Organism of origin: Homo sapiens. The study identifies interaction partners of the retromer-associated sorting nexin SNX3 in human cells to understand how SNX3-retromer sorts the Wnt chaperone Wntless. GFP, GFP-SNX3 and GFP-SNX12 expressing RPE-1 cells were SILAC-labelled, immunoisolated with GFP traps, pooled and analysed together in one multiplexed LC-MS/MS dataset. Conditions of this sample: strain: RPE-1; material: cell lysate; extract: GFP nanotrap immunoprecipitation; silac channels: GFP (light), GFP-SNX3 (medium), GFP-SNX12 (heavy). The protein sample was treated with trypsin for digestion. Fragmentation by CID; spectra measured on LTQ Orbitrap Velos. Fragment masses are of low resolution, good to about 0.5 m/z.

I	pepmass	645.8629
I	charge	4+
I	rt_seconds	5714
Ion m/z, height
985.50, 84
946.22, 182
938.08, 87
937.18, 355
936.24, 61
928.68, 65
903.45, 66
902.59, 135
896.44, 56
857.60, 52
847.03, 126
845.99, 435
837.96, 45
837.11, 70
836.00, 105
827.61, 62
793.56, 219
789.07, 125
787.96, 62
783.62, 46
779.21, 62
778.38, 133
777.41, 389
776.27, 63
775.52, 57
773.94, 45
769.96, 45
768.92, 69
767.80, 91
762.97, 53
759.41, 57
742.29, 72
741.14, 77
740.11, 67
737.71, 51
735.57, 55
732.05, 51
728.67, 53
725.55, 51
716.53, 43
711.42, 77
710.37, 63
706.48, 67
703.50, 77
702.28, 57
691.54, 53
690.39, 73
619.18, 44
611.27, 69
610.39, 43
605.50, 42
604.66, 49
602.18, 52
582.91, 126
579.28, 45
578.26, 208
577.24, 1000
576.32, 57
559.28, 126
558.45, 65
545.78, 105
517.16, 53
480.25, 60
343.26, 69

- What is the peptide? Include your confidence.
    TTTGNK[+8.0142]VFGALK[+8.0142]GAVDGGLSIPHSTK[+8.0142]	0.99

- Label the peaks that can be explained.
  480.25 (y4+), 577.24 (y5+), 690.39 (y6+), 777.41 (y7+), 793.56 (y24+++), 611.27 (b6+), 710.37 (b7+), 789.07 (b16++), 845.99 (b18++), 902.59 (b19++), 946.22 (b20++), 559.28 (y5-H2O+), 759.41 (y7-H2O+), 896.44 (b9-H2O+), 937.18 (b20-H2O++), 985.50 (b10+ or y20++), 578.26 (y5+ isotope), 778.38 (y7+ isotope)